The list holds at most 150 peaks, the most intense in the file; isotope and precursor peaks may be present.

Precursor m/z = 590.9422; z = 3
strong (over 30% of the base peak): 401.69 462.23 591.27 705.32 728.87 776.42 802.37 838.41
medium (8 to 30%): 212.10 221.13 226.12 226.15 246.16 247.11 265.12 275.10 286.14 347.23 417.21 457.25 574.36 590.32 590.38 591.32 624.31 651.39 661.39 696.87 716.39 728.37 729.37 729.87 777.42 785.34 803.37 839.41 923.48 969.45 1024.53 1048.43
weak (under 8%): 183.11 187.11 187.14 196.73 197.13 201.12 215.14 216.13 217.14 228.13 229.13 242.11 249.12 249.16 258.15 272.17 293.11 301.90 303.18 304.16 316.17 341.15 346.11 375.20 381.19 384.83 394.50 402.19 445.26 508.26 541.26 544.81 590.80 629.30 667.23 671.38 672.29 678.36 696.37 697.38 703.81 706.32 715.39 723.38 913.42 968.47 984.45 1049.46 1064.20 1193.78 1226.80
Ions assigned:
802.37: y(7)+
705.32: y(6)+
838.41: b(8)+
401.69: y(7)++
462.23: y(4)+
803.37: y(7)+ isotope
624.31: b(6)+
785.34: y(7)-NH3+
246.16: y(2)+
969.45: b(9)+
1048.43: y(9)+
839.41: b(8)+ isotope
723.38: b(7)+
706.32: y(6)+ isotope
402.19: y(7)++ isotope
375.20: y(3)+
341.15: int. PNE
216.13: b(2)+
229.13: y(2)-NH3+
Sequence: SKGFGFVDMPNESEAR, 99%
Molecular formula: C76H115N21O26S
Theoretical neutral mass: 1769.8043 Da
Mass error: +0.3 ppm
Matched intensity: 35%
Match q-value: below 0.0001
Protein: RNA-binding protein (CT0132, Q8KG36)
Neutral mass: 1769.805 Da
Stretches of unproven order: S1-K2, G3-F6, N11-E12, A15-R16

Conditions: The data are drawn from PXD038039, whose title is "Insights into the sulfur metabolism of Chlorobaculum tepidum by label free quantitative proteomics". The sample originates from Chlorobaculum tepidum TLS. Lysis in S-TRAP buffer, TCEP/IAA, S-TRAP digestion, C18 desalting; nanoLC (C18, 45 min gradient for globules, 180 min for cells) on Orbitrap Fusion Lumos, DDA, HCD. Recorded for this sample: material: whole cell lysate; time: 40 hours post incubation. The protease used was trypsin. Which fragmentation method? HCD.